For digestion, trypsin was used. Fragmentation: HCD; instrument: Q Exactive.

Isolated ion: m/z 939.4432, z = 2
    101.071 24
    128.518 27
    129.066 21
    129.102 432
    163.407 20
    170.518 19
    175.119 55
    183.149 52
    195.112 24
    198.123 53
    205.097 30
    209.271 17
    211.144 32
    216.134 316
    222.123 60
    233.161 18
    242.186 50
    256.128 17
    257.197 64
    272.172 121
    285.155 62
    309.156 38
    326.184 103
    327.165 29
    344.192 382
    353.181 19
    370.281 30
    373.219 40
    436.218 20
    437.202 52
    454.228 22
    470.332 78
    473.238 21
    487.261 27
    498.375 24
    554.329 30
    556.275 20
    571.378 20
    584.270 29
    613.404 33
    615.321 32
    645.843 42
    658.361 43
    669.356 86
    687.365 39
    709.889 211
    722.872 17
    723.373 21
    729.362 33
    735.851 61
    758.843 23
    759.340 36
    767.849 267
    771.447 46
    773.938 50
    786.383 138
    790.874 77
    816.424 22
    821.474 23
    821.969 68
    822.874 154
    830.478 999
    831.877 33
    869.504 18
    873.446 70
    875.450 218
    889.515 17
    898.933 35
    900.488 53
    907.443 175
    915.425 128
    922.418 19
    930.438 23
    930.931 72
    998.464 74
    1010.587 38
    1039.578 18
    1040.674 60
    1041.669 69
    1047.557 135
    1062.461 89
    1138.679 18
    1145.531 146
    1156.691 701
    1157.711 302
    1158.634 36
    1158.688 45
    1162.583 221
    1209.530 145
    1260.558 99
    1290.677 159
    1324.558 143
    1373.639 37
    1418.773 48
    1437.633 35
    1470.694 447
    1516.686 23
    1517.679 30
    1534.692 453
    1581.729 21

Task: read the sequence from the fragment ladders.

The neutral mass of the precursor (m/z 939.4432, 2+) is 1876.872 Da.

y ions: C-terminus first, starting mass water plus a proton (19.018):
y1 175.119: +156.101 = R
y2 272.172: +97.053 = P
y3 373.219: +101.047 = T
y4 487.261: +114.042 = N
y5 615.321: +128.060 = Q
y6 729.362: +114.041 = N
y7 786.383: +57.021 = G
y8 915.425: +129.042 = E
y9 1062.461: +147.036 = M(+15.99)
y10 1209.530: +147.069 = F
y11 1324.558: +115.028 = D
y12 1437.633: +113.075 = L/I
y13 1534.692: +97.059 = P
Subtract the last y ion from the whole peptide (MH+): 343.19 = a gap of unknown composition

b series, N-terminal residue first, counted from a proton (1.007):
b2 216.134: +215.127 = possibly K + S (order not shown)
b3 344.192: +128.058 = Q
b5 554.329: +210.137 = possibly L/I + P (order not shown)
b6 669.356: +115.027 = D
b7 816.424: +147.068 = F

Putting the steps together: {215.127}QPLDFM(+15.99)EGNQNTPR. This is not a full sequence. Mass does not tell L from I, so L stands for either.

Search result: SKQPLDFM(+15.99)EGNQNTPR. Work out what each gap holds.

SK accounts for the 215.127 gap (calc. 215.127).
The whole peptide comes to 1876.874 Da, against 1876.872 measured.

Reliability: 99%
Annotated peaks:
175.12  y1
272.17  y2
373.22  y3
487.26  y4
615.32  y5
729.36  y6
786.38  y7
915.43  y8
1062.46  y9
1209.53  y10
1324.56  y11
1437.63  y12
1534.69  y13
767.85  y13(2+)
831.88  y14(2+)
216.13  b2
344.19  b3
554.33  b5
669.36  b6
816.42  b7
998.46  y9-CH4SO
1145.53  y10-CH4SO
1260.56  y11-CH4SO
1373.64  y12-CH4SO
1470.69  y13-CH4SO
1516.69  y13-H2O
1517.68  y13-NH3
735.85  y13-CH4SO(2+)
758.84  y13-H2O(2+)
759.34  y13-NH3(2+)
822.87  y14-H2O(2+)
198.12  b2-H2O
326.18  b3-H2O
327.17  b3-NH3
907.44  precursor-CH4SO(2+)
930.44  precursor-H2O(2+)
930.93  precursor-NH3(2+)
454.23  internal-QPLD
473.24  internal-PLDF
101.07  Imm-Q